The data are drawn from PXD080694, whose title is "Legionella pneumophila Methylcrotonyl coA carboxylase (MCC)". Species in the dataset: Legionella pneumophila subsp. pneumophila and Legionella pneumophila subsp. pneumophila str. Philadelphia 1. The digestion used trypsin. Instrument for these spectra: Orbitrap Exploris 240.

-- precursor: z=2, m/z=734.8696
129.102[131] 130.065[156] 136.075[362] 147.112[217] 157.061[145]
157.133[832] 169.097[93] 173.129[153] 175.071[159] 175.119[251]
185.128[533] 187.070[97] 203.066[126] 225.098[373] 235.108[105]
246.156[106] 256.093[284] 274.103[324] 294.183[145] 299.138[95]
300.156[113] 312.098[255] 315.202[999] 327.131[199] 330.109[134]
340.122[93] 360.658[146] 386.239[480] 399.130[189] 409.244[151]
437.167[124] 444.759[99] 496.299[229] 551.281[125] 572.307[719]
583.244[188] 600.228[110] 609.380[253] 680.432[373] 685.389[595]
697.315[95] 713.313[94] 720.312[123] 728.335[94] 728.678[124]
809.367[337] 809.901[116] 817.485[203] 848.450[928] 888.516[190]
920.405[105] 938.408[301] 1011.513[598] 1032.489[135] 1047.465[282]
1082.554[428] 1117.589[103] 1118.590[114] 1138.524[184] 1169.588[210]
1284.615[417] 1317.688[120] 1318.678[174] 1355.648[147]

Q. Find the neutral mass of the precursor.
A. Evaluating 2 × (m/z − 1.00728) gives 1467.725 Da.

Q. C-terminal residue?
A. Lysine [K].

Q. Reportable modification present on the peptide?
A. Negative.

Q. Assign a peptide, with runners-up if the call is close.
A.
1. LADSAYYIGEAPAK, probability 0.99

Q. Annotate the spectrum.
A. 147.112 -> y1, 315.202 -> y3, 386.239 -> y4, 572.307 -> y6, 685.389 -> y7, 848.450 -> y8, 1011.513 -> y9, 1082.554 -> y10, 1169.588 -> y11, 1284.615 -> y12, 1355.648 -> y13, 185.128 -> b2, 300.156 -> b3, 129.102 -> y1-H2O, 157.133 -> a2, 169.097 -> AP internal, 175.071 -> DS-CO internal, 187.070 -> AD internal, 203.066 -> DS internal, 235.108 -> AY internal, 256.093 -> ADS-H2O internal, 274.103 -> ADS internal, 299.138 -> YY-CO internal, 327.131 -> YY internal, 437.167 -> DSAY internal, 136.075 -> imm(Y)
Further peaks fit a co-eluting peptide: HSGVSDHYAENDAHALHLAR, charge 3, m/z 734.01; its peaks: 175.119 -> y1, 225.098 -> b2, 246.156 -> y2, 496.299 -> y4, 583.244 -> b6, 609.380 -> y5, 888.516 -> y8, 1117.589 -> y10